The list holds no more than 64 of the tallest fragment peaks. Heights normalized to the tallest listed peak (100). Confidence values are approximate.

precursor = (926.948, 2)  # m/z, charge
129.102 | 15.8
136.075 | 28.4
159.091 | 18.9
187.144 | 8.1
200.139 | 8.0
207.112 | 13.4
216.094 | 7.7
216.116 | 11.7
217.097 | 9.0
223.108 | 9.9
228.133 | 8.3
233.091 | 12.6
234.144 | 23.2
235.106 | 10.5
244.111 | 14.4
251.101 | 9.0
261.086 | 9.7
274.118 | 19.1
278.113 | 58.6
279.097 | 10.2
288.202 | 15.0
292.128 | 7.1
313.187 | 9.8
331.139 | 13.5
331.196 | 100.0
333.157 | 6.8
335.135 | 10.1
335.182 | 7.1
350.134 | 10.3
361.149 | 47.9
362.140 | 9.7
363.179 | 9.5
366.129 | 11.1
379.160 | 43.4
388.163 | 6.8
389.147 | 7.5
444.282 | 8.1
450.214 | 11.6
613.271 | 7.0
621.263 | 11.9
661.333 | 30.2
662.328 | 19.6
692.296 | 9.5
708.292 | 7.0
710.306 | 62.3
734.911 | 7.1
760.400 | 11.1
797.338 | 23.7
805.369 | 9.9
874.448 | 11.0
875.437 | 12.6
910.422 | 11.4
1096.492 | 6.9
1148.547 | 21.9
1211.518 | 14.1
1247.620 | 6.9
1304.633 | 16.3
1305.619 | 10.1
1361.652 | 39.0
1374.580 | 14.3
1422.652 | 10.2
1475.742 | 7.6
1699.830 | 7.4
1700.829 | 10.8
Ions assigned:
234.144 y2
331.196 y3
444.282 y4
661.333 y6
760.400 y7
1148.547 y10
1247.620 y11
1304.633 y12
1361.652 y13
278.113 b2
379.160 b3
129.102 y1-H2O
313.187 y3-H2O
261.086 b2-NH3
361.149 b3-H2O
228.133 int LGG
389.147 int C[+57.0215]LN[+0.9840]
136.075 imm. Y
ID: YNTLGGVC[+57.0215]LN[+0.9840]VGC[+57.0215]IPSK, 0.98
Modified residues: carbamidomethylation on C8, deamidation on N10 and carbamidomethylation on C13 | Calculated monoisotopic mass: 1851.8859 Da | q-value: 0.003

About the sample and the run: Enzymatic digestion was performed using trypsin. Acquisition details: instrument Q Exactive HF, fragmentation HCD.